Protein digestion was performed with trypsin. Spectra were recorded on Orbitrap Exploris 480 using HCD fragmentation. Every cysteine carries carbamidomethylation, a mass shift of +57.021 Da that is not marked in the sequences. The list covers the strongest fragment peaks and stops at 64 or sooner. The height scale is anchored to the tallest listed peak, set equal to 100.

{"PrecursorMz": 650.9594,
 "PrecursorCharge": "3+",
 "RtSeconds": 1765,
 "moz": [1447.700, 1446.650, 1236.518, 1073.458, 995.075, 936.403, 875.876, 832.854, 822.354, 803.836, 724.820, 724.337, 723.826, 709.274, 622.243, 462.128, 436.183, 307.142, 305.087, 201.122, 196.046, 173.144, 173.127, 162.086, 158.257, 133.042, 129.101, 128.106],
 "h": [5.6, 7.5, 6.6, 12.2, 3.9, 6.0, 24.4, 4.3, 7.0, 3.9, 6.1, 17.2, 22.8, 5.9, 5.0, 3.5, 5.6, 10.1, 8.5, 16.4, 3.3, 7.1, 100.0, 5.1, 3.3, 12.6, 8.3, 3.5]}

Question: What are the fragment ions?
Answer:
| m/z | ion |
|---|---|
| 307.14 | y2+ +CK |
| 436.18 | y3+ +E |
| 622.24 | y5+ +AD |
| 709.27 | y6+ +S |
| 822.35 | y7+ +L |
| 936.40 | y8+ +N |
| 1073.46 | y9+ +H |
| 1236.52 | y10+ +Y |
| 1446.65 | y12+ +PL |
| 723.83 | y12++ |
| 803.84 | y13++ +C |
| 875.88 | y15++ +SG |
| 201.12 | b2+ +SI |
| 129.10 | y1-H2O+ |
| 173.13 | a2+ |
| 305.09 | int(SGC) |
| 133.04 | imm C(cam) |

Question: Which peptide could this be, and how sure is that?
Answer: SISGCPLYHNLSADECK (prob. 0.99)